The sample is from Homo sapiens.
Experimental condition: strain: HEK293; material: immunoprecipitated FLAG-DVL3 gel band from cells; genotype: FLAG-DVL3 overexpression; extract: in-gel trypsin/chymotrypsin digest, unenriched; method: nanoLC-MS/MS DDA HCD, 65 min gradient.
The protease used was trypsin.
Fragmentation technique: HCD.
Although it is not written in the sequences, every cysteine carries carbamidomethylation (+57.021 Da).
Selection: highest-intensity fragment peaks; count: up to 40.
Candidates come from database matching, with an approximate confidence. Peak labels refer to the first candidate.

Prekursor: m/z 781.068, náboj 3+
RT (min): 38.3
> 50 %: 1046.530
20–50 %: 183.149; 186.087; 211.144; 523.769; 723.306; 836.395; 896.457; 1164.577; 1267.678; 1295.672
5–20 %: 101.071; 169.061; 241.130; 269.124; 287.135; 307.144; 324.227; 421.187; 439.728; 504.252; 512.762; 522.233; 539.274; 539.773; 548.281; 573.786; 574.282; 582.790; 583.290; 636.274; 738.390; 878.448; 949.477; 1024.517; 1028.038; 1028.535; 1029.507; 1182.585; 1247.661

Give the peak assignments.
307.14 = y2; 421.19 = y3; 522.23 = y4; 636.27 = y5; 723.31 = y6; 836.40 = y7; 949.48 = y8; 1046.53 = y9; 523.77 = y9^2+; 1028.04 = y18^2+; 186.09 = b2; 287.14 = b3; 896.46 = b8; 1024.52 = b9; 512.76 = b9^2+; 548.28 = b10^2+; 1182.59 = b11; 1295.67 = b12; 1029.51 = y9-17; 169.06 = b2-17; 269.12 = b3-18; 878.45 = b8-18; 439.73 = b8-18^2+; 504.25 = b9-17^2+; 539.27 = b10-18^2+; 539.77 = b10-17^2+; 1164.58 = b11-18; 582.79 = b11-18^2+; 583.29 = b11-17^2+; 1267.68 = a12; 183.15 = internal LP-28; 211.14 = internal LP; 324.23 = internal LPL; 738.39 = internal PDRLQQ; 101.07 = Imm-Q; 1028.54 = y18^2+ isotope

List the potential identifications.
ANTPDRLQQASLPLLSNTNCK, probability 0.99

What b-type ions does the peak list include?
b2, b3, b8, b9, b10, b11 and b12.